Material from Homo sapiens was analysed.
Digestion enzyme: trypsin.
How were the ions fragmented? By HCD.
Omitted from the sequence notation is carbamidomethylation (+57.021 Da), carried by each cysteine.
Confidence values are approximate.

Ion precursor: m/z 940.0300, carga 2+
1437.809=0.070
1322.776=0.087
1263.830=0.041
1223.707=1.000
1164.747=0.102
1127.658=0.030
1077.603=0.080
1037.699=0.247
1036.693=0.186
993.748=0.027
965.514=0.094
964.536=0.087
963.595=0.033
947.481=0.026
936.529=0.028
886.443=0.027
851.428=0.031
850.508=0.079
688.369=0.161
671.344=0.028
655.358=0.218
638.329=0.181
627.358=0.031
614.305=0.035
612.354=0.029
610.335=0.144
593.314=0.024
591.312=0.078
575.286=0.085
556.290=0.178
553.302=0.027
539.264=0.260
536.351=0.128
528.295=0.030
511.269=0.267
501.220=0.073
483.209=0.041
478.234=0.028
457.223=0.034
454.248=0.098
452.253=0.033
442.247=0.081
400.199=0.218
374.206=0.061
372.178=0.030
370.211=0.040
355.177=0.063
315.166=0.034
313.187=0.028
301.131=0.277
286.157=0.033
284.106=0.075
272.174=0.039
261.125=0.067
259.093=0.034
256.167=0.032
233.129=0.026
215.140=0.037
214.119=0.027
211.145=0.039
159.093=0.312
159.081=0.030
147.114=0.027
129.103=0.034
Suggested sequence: VGVWNVPYISNIYLIK isolated at M+1
Estimated probability: 90%
Mods: none
Chemical formula: C92H140N20O22
Matched intensity: 61%
Backbone bonds with an ion: 8 of 15
Protein: Procollagen-lysine,2-oxoglutarate 5-dioxygenase 1 (PLOD1, Q02809)
Residues: 443-458
Species: Homo sapiens
Measured neutral mass: 1878.045 Da (M+1 peak)
Residues whose order the peaks leave open: V1-V3, P7-Y8, S10-I12, Y13-I15
Fragment matches: a2 129.103, y1 147.114, imm W 159.093, internal NV 214.119, internal PY-28 233.129, b3 256.167, internal PY 261.125, internal VW 286.157, internal WN 301.131, internal ISN 315.166, internal PYI 374.206, internal VWN 400.199, b4 442.247, internal GVWN 457.223, internal YISN 478.234, a5 528.295, y4 536.351, b5-17 539.264, b5 556.290, internal PYISN 575.286, y10^2 612.354, b6-17 638.329, b6 655.358, internal PYISNI 688.369, y7 850.508, y8 963.595, y10 1223.707, y11 1322.776